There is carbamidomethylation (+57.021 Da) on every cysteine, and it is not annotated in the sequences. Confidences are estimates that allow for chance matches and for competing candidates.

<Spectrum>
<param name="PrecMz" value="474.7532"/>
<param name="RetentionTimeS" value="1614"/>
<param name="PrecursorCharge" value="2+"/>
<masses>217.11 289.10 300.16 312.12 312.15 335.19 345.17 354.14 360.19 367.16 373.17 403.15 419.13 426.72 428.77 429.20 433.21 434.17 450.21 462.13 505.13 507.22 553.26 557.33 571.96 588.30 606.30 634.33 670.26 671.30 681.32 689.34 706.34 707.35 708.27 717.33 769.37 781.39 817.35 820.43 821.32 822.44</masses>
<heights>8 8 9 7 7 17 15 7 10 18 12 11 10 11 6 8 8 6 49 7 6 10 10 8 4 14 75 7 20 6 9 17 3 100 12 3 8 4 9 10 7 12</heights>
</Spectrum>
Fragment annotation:
335.19 y3 +TSK
450.21 y4 +D
606.30 y6 +GV
707.35 y7 +T
820.43 y8 +I
217.11 y2-NH3
588.30 y6-H2O
689.34 y7-H2O
345.17 y7-H2O(2+)
Call: GAITGVDTSK
Confidence: 99%
Elemental formula: C39H69N11O16; Calculated mass: 947.4924 Da; Share of listed intensity explained: 52%; Bond coverage: 5 of 9; Organism: Escherichia coli; Observed mass: 947.492 Da; Order taken from the database: G1-A2, G5-V6, T8-K10

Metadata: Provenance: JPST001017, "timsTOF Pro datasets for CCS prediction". Organism: Escherichia coli. Conditions of this sample: run type: fraction series; extract: tryptic digest, SCX StageTip fractionation; fraction: SCX fraction 2. Enzymatic digestion was performed using trypsin. MS used: timsTOF Pro.